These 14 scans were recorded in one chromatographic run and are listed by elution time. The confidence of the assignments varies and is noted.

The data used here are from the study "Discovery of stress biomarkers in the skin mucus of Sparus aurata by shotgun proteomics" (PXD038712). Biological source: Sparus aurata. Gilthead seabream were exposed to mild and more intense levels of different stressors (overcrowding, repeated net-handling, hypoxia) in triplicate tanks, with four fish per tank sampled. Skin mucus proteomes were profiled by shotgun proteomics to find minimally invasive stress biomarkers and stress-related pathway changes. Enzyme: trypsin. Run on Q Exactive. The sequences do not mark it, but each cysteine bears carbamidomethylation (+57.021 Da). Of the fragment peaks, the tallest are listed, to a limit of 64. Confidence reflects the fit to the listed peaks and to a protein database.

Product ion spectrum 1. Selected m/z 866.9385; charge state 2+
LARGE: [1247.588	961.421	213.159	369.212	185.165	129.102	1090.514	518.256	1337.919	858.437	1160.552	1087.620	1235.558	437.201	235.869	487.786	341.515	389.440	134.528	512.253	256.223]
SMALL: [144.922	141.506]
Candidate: VLSSVSAKAEQDNAGEK (fairly confident, 90%)
Mass error: -0.8 ppm
Cleavages seen: 5 of 16
Protein: 14-3-3 domain-containing protein (ywhaq, A0A671YPV9)
Residues whose order the peaks leave open: V1-L2, S3-V5, A7-K8, A9-D12, N13-K17
Labelled peaks: 129.102: y1-H2O | 185.165: a2 | 213.159: b2 | 369.212: b4-H2O | 518.256: y5 | 961.421: y9 | 1160.552: y11 | 1247.588: y12

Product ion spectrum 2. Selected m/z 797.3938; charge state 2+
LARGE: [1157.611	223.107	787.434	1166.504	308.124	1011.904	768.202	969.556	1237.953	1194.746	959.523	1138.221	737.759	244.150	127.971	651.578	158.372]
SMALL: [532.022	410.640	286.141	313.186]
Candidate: SYGEPTTAEGVVLDR (fairly confident, 90%)
Mass error: +3.0 ppm
Cleavages seen: 4 of 14
Protein: Phospholipid-transporting ATPase (ATP8B1, A0A671VJF8)
Residues whose order the peaks leave open: S1-G3, P5-T6, T7-A8, E9-R15
Labelled peaks: 223.107: a2 | 286.141: internal EGV | 308.124: b3 | 787.434: y7 | 959.523: y9 | 1157.611: y11

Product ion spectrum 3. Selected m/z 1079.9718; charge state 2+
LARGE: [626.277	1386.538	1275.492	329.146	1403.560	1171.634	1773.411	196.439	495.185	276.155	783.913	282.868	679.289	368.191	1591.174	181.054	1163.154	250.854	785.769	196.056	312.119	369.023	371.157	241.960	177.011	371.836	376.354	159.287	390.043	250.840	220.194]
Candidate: QEASNLLQESNCSQYMEK (tentative, 60%)
Labelled peaks: 276.155: y2 | 312.119: b3-NH3 | 329.146: b3 | 626.277: b6-NH3 | 1275.492: y10 | 1386.538: y11-NH3 | 1403.560: y11

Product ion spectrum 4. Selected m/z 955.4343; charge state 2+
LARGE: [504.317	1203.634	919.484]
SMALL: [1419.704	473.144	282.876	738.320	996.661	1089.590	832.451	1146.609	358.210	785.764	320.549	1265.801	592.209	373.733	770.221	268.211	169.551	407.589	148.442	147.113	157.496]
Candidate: SCGGESEGGGLSAEQPFIK (fairly confident, 90%)
Mass error: +0.9 ppm
Cleavages seen: 8 of 18
Protein: WD repeat-containing protein 91 (WDR91, A0A671VCJ1)
Residues whose order the peaks leave open: S1-E5, S6-E7, G10-L11, A13-Q15, P16-I18
Labelled peaks: 147.113: y1 | 358.210: internal PFI | 473.144: b5-H2O | 504.317: y4 | 832.451: y7 | 919.484: y8 | 1089.590: y10 | 1146.609: y11 | 1203.634: y12 | 1419.704: y14

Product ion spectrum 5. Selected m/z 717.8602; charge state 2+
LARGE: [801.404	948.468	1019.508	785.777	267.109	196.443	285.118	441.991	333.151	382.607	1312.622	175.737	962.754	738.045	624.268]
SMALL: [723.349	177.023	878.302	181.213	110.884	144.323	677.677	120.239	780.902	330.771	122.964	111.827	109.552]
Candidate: NSTLAFPCQQLR (fairly confident, 90%)
Mass error: -1.9 ppm
Cleavages seen: 3 of 11
Protein: Tubulin-specific chaperone C (TBCC, A0A671X8M0)
Residues whose order the peaks leave open: N1-L4, P7-R12
Labelled peaks: 285.118: b3-H2O | 801.404: y6 | 948.468: y7 | 1019.508: y8

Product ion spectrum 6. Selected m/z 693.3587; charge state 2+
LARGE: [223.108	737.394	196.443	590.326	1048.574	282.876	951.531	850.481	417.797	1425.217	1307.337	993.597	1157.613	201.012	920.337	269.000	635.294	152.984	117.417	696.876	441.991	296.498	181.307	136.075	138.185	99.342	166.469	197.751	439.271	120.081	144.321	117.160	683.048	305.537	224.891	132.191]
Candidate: SYSPTLFSQTVR (fairly confident, 90%)
Mass error: +3.0 ppm
Cleavages seen: 5 of 11
Protein: Ubiquitin conjugation factor E4 A (UBE4A, A0A671X1A6)
Residues whose order the peaks leave open: S1-S3, S8-R12
Labelled peaks: 120.081: imm F | 136.075: imm Y | 223.108: a2 | 590.326: y5 | 737.394: y6 | 850.481: y7 | 951.531: y8 | 1048.574: y9

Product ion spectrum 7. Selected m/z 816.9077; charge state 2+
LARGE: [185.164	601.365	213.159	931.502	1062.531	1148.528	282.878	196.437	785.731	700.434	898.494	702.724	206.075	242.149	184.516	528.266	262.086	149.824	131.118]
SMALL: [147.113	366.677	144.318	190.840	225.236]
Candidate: VLEDNMCAVGINVAK (fairly confident, 90%)
Mass error: -0.2 ppm
Cleavages seen: 6 of 14
Protein: Fibulin-1 (FBLN1, A0A671YX00)
Residues whose order the peaks leave open: V1-L2, E3-N5, C7-A8, G10-A14
Labelled peaks: 147.113: y1 | 185.164: a2 | 213.159: b2 | 601.365: y6 | 700.434: y7 | 931.502: y9 | 1062.531: y10

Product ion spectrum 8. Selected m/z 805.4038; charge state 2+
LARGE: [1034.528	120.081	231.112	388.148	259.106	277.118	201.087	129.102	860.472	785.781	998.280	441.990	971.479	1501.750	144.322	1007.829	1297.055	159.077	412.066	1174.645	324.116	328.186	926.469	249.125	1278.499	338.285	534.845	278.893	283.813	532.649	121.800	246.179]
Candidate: EFEAVSSGTEVDLVK (fairly confident, 90%)
Mass error: +3.0 ppm
Cleavages seen: 4 of 14
Protein: Complement component 5 (c5, A0A671TKG8)
Residues whose order the peaks leave open: E1-F2, E3-V5, G8-L13, V14-K15
Labelled peaks: 120.081: imm F | 129.102: y1-H2O | 246.179: y2 | 249.125: a2 | 259.106: b2-H2O | 277.118: b2 | 328.186: internal VDL | 388.148: b3-H2O | 860.472: y8 | 1034.528: y10

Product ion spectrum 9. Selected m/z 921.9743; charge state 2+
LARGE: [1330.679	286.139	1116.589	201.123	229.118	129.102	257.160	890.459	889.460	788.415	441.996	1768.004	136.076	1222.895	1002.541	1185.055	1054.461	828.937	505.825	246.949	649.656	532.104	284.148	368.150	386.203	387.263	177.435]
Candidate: VEGAGVDVNLTEANIDVK (fairly confident, 90%)
Mass error: -1.6 ppm
Cleavages seen: 7 of 17
Protein: AHNAK nucleoprotein (AHNAK, A0A671VWS5)
Residues whose order the peaks leave open: V1-E2, A4-V6, D7-V8, E12-K18
Labelled peaks: 129.102: y1-H2O | 201.123: a2 | 229.118: b2 | 286.139: b3 | 788.415: y7 | 889.460: y8 | 890.459: y8 M+1 | 1002.541: y9 | 1116.589: y10 | 1330.679: y12

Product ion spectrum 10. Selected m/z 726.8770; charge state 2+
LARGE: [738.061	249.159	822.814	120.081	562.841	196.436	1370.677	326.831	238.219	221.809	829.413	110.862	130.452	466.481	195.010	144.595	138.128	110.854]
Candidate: YLFSINPDLQSR (tentative, 60%)
Labelled peaks: 120.081: imm F | 249.159: a2 | 829.413: y7

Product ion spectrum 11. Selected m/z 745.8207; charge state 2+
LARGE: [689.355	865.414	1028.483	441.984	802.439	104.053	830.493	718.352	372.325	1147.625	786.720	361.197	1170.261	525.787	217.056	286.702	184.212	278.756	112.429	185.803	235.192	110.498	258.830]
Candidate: STNCYFDIEWR (fairly confident, 90%)
Mass error: -1.9 ppm
Cleavages seen: 4 of 10
Protein: Fascin (FSCN1, A0A671WDE7)
Residues whose order the peaks leave open: S1-C4, D7-E9, W10-R11
Labelled peaks: 361.197: y2 | 718.352: y5 | 865.414: y6 | 1028.483: y7

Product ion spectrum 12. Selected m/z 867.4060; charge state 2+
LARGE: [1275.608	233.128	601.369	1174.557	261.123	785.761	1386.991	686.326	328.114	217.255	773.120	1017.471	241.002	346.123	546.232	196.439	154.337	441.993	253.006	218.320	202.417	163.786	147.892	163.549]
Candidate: ESEITDDDIDAILER (fairly confident, 90%)
Mass error: -1.6 ppm
Cleavages seen: 4 of 14
Protein: SNF2 related chromatin remodeling ATPase 5 (SMARCA1, A0A671UXN3)
Residues whose order the peaks leave open: E1-E3, D6-D10, A11-R15
Labelled peaks: 328.114: b3-H2O | 346.123: b3 | 601.369: y5 | 686.326: y12-NH3++ | 1174.557: y10 | 1275.608: y11

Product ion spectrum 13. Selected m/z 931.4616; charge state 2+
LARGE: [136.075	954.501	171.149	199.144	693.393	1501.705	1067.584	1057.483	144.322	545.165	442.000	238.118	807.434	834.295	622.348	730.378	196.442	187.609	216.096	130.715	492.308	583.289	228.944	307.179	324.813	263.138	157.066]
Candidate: VVYGCSELFNASQFIK (fairly confident, 90%)
Mass error: +0.3 ppm
Cleavages seen: 6 of 15
Protein: Sec1 family domain-containing protein 1 (SCFD1, A0A671V9B9)
Residues whose order the peaks leave open: Y3-E7, S12-K16
Labelled peaks: 136.075: imm Y | 171.149: a2 | 199.144: b2 | 216.096: internal SQ | 263.138: internal VY | 622.348: y5 | 693.393: y6 | 807.434: y7 | 954.501: y8 | 1067.584: y9

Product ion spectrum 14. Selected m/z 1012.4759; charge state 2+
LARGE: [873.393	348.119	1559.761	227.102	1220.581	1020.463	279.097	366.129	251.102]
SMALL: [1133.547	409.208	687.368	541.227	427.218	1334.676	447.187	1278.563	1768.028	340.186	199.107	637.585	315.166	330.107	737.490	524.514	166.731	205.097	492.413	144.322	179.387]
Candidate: DYSVPEISLFPEENAEGK (fairly confident, 90%)
Mass error: -2.5 ppm
Cleavages seen: 7 of 17
Protein: Uncharacterized LOC115578787 (LOC115578787, A0A671VS94)
Residues whose order the peaks leave open: D1-Y2, P5-I7, P11-K18
Labelled peaks: 199.107: internal PE-CO | 227.102: internal PE | 251.102: a2 | 279.097: b2 | 315.166: y3-H2O | 340.186: internal PEI | 348.119: b3-H2O | 366.129: b3 | 427.218: internal PEIS | 447.187: b4-H2O | 541.227: internal PEENA | 687.368: internal PEISLF | 873.393: y8 | 1020.463: y9 | 1133.547: y10 | 1220.581: y11 | 1559.761: y14